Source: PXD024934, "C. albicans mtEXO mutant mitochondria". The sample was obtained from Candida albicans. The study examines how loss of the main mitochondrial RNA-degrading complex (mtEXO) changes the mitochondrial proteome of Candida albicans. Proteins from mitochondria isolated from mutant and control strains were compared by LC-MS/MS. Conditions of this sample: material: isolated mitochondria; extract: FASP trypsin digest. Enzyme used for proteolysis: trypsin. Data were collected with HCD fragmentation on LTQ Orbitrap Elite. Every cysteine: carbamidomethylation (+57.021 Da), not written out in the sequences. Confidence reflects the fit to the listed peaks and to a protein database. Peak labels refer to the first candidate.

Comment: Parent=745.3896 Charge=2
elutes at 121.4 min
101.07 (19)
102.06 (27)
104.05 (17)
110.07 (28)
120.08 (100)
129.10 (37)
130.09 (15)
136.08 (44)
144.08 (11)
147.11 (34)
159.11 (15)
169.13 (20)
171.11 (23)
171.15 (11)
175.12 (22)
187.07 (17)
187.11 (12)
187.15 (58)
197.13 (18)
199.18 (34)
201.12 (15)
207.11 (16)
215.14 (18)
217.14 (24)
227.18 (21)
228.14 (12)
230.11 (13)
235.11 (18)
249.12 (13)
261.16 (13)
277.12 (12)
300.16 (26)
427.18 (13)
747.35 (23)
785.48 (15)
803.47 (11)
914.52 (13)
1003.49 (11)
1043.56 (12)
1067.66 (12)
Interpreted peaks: 147.11 -> y1 | 785.48 -> y7 | 914.52 -> y8 | 1043.56 -> y9 | 171.11 -> b2 | 300.16 -> b3 | 129.10 -> y1-H2O | 130.09 -> y1-NH3 | 102.06 -> immonium E | 110.07 -> immonium H | 120.08 -> immonium F
Possible sequences:
1. IGEFEEAFLGHLK (prob. 0.99)
Modified residues: none | Theoretical neutral mass: 1488.7613 Da | Precursor mass error: +2.3 ppm | Share of listed intensity explained: 38% | Bonds covered: 6 of 12 | Residues the ladder does not order: I1-G2, A7-L12